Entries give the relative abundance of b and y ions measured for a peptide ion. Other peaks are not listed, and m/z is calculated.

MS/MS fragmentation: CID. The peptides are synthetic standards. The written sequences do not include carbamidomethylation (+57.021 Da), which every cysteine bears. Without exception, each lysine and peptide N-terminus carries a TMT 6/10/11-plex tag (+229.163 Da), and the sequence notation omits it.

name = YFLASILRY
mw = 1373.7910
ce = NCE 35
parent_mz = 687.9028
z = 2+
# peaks
	393.234,"24" [b(1)]
	540.302,"34" [b(2)]
	564.350,"3" [y(4)]
	597.366,"100" [b(8)++]
	651.382,"10" [y(5)]
	653.386,"24" [b(3)]
	722.420,"21" [y(6)]
	724.423,"24" [b(4)]
	811.455,"34" [b(5)]
	835.504,"28" [y(7)]
	924.539,"24" [b(6)]
	982.572,"55" [y(8)]
	1037.623,"21" [b(7)]

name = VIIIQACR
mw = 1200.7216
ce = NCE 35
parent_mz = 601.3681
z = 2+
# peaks
	175.119,"5" [y(1)]
	329.239,"43" [b(1)]
	335.150,"6" [y(2)]
	406.187,"5" [y(3)]
	442.323,"36" [b(2)]
	534.245,"13" [y(4)]
	555.407,"71" [b(3)]
	647.329,"27" [y(5)]
	668.491,"27" [b(4)]
	760.413,"44" [y(6)]
	796.549,"32" [b(5)]
	867.586,"24" [b(6)]
	873.497,"100" [y(7)]
	1027.617,"13" [b(7)]

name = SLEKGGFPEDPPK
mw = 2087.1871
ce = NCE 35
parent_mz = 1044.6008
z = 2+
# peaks
	376.276,"21" [y(1)]
	473.328,"4" [y(2)]
	570.381,"59" [y(3)]
	759.914,"6" [b(10)++]
	911.504,"2" [y(6)]
	916.587,"2" [b(4)]
	1177.698,"7" [b(7)]
	1403.793,"2" [b(9)]
	1518.820,"100" [b(10)]

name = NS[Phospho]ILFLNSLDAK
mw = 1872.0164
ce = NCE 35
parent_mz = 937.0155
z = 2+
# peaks
	344.213,"15" [b(1)]
	376.276,"59" [y(1)]
	438.753,"1" [y(6)++]
	447.313,"100" [y(2)]
	495.295,"1" [y(7)++]
	511.211,"10" [b(2)]
	562.340,"22" [y(3)]
	624.296,"7" [b(3)]
	625.371,"5" [y(9)++]
	675.424,"20" [y(4)]
	737.380,"37" [b(4)]
	762.456,"36" [y(5)]
	765.413,"15" [y(11)++]
	876.499,"58" [y(6)]
	884.448,"49" [b(5)]
	989.583,"62" [y(7)]
	997.532,"22" [b(6)]
	1111.575,"15" [b(7)]
	1136.651,"57" [y(8)]
	1198.607,"4" [b(8)]
	1249.735,"69" [y(9)]
	1311.691,"9" [b(9)]
	1362.819,"43" [y(10)]
	1426.718,"52" [b(10)]
	1497.755,"12" [b(11)]
	1529.818,"7" [y(11)]

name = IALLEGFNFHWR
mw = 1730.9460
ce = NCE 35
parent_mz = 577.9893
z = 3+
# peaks
	175.119,"14" [y(1)]
	249.632,"12" [y(3)++]
	323.166,"8" [y(4)++]
	343.254,"16" [b(1)]
	361.198,"66" [y(2)]
	380.188,"20" [y(5)++]
	414.291,"30" [b(2)]
	453.722,"22" [y(6)++]
	482.233,"100" [y(7)++]
	498.257,"56" [y(3)]
	527.375,"94" [b(3)]
	546.754,"26" [y(8)++]
	603.296,"12" [y(9)++]
	640.460,"74" [b(4)]
	645.326,"40" [y(4)]
	659.838,"4" [y(10)++]
	686.385,"36" [b(10)++]
	695.357,"4" [y(11)++]
	759.369,"62" [y(5)]
	769.502,"62" [b(5)]
	779.424,"26" [b(11)++]
	826.524,"64" [b(6)]
	906.437,"14" [y(6)]
	963.458,"34" [y(7)]
	973.592,"12" [b(7)]
	1087.635,"10" [b(8)]
	1092.501,"8" [y(8)]
	1234.703,"10" [b(9)]

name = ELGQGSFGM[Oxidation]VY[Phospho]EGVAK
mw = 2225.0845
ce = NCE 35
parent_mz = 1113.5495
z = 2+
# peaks
	359.213,"39" [b(1)]
	376.276,"66" [y(1)]
	447.313,"86" [y(2)]
	472.297,"45" [b(2)]
	529.318,"32" [b(3)]
	546.381,"32" [y(3)]
	603.403,"100" [y(4)]
	611.293,"3" [y(8)++]
	657.377,"96" [b(4)]
	713.338,"3" [y(10)++]
	714.398,"63" [b(5)]
	732.445,"63" [y(5)]
	756.854,"5" [y(11)++]
	801.430,"60" [b(6)]
	849.394,"2" [y(13)++]
	877.905,"14" [y(14)++]
	934.447,"17" [y(15)++]
	948.499,"97" [b(7)]
	975.475,"68" [y(6)]
	1005.520,"45" [b(8)]
	1074.543,"72" [y(7)]
	1152.556,"31" [b(9)]
	1221.579,"18" [y(8)]
	1251.624,"41" [b(10)]
	1278.600,"84" [y(9)]
	1425.669,"40" [y(10)]
	1494.654,"29" [b(11)]
	1512.701,"25" [y(11)]
	1569.722,"38" [y(12)]
	1623.696,"48" [b(12)]
	1680.718,"20" [b(13)]
	1697.781,"2" [y(13)]
	1754.802,"39" [y(14)]
	1779.786,"32" [b(14)]
	1850.823,"44" [b(15)]
	1867.886,"24" [y(15)]

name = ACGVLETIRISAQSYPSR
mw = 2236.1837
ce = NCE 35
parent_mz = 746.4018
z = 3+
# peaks
	301.207,"10" [b(1)]
	359.204,"10" [y(3)]
	448.217,"3" [y(8)++]
	461.238,"5" [b(2)]
	518.259,"9" [b(3)]
	522.267,"9" [y(4)]
	582.810,"4" [y(10)++]
	609.299,"15" [y(5)]
	615.347,"27" [b(9)++]
	617.328,"32" [b(4)]
	639.352,"10" [y(11)++]
	671.889,"16" [b(10)++]
	689.875,"100" [y(12)++]
	715.405,"28" [b(11)++]
	730.412,"56" [b(5)]
	750.924,"3" [b(12)++]
	754.397,"4" [y(13)++]
	808.395,"13" [y(7)]
	810.939,"13" [y(14)++]
	814.953,"23" [b(13)++]
	858.469,"47" [b(14)++]
	859.455,"53" [b(6)]
	860.473,"18" [y(15)++]
	888.984,"19" [y(16)++]
	895.427,"33" [y(8)]
	940.001,"57" [b(15)++]
	960.502,"23" [b(7)]
	968.999,"33" [y(17)++]
	988.527,"3" [b(16)++]
	1008.511,"29" [y(9)]
	1032.043,"40" [b(17)++]
	1073.586,"5" [b(8)]
	1164.612,"3" [y(10)]
	1229.687,"1" [b(9)]

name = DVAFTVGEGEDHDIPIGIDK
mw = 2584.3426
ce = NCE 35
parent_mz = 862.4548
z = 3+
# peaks
	345.197,"2" [b(1)]
	376.276,"14" [y(1)]
	436.276,"1" [y(6)++]
	444.266,"2" [b(2)]
	491.303,"4" [y(2)]
	492.818,"2" [y(7)++]
	515.303,"2" [b(3)]
	604.387,"2" [y(3)]
	618.861,"3" [y(9)++]
	661.408,"8" [y(4)]
	662.371,"6" [b(4)]
	676.375,"3" [y(10)++]
	743.854,"4" [b(12)++]
	763.419,"4" [b(5)]
	769.407,"3" [y(12)++]
	774.492,"4" [y(5)]
	801.368,"100" [b(13)++]
	833.928,"2" [y(13)++]
	871.545,"46" [y(6)]
	906.436,"4" [b(15)++]
	919.509,"1" [b(7)]
	962.497,"1" [y(16)++]
	962.978,"7" [b(16)++]
	984.629,"8" [y(7)]
	991.489,"3" [b(17)++]
	1036.031,"1" [y(17)++]
	1048.031,"2" [b(18)++]
	1048.551,"9" [b(8)]
	1071.549,"1" [y(18)++]
	1099.656,"4" [y(8)]
	1105.573,"9" [b(9)]
	1121.084,"1" [y(19)++]
	1234.615,"4" [b(10)]
	1236.715,"1" [y(9)]
	1349.642,"8" [b(11)]
	1714.812,"1" [b(14)]

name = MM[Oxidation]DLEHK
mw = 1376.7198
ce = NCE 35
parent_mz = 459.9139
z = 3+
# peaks
	257.171,"100" [y(2)++]
	321.692,"8" [y(3)++]
	361.211,"8" [b(1)]
	376.276,"58" [y(1)]
	378.234,"80" [y(4)++]
	435.748,"2" [y(5)++]
	501.733,"23" [b(6)++]
	508.246,"3" [b(2)]
	509.265,"3" [y(6)++]
	513.335,"47" [y(2)]
	623.273,"62" [b(3)]
	642.377,"11" [y(3)]
	736.357,"15" [b(4)]
	865.400,"28" [b(5)]

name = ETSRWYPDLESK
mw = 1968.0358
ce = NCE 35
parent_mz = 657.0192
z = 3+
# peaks
	352.200,"7" [b(4)++]
	359.213,"3" [b(1)]
	376.276,"5" [y(1)]
	445.240,"2" [b(5)++]
	459.261,"4" [y(6)++]
	460.260,"1" [b(2)]
	463.308,"19" [y(2)]
	526.772,"11" [b(6)++]
	540.792,"2" [y(7)++]
	547.292,"2" [b(3)]
	575.298,"3" [b(7)++]
	592.350,"9" [y(3)]
	632.812,"100" [b(8)++]
	633.832,"68" [y(8)++]
	689.354,"6" [b(9)++]
	703.394,"2" [b(4)]
	705.434,"67" [y(4)]
	753.875,"8" [b(10)++]
	755.399,"2" [y(10)++]
	797.391,"2" [b(11)++]
	805.922,"14" [y(11)++]
	820.461,"3" [y(5)]
	917.514,"13" [y(6)]
	1052.536,"3" [b(6)]
	1080.578,"2" [y(7)]
	1264.616,"2" [b(8)]
	1266.657,"3" [y(8)]

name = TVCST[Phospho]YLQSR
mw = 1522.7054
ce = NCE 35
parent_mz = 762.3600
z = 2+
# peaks
	262.151,"4" [y(2)]
	331.218,"10" [b(1)]
	390.210,"11" [y(3)]
	430.286,"19" [b(2)]
	503.294,"16" [y(4)]
	547.720,"2" [y(8)++]
	590.317,"20" [b(3)]
	597.255,"2" [y(9)++]
	666.357,"100" [y(5)]
	677.349,"28" [b(4)]
	847.371,"2" [y(6)]
	858.363,"2" [b(5)]
	934.403,"3" [y(7)]
	1021.426,"3" [b(6)]
	1094.434,"5" [y(8)]
	1134.510,"13" [b(7)]
	1193.502,"5" [y(9)]
	1262.569,"7" [b(8)]